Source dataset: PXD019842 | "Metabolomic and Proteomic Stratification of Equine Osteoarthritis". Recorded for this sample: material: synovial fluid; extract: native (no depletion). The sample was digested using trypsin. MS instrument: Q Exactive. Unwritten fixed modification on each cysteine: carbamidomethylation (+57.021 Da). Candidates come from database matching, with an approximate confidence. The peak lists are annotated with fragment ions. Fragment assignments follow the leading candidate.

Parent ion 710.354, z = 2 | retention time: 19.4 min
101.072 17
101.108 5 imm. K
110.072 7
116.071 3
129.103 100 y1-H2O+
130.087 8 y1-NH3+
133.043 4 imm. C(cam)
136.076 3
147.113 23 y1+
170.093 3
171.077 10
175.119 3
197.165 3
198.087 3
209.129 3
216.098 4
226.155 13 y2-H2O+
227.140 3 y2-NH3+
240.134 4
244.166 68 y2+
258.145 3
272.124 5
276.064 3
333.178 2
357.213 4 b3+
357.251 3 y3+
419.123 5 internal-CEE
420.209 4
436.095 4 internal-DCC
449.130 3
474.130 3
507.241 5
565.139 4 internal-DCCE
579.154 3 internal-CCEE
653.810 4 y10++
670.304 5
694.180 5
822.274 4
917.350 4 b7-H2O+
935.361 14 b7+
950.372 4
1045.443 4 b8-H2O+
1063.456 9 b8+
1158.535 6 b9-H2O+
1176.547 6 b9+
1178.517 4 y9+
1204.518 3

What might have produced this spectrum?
{"IKDCCEEKIPK": "very strong, 99%"}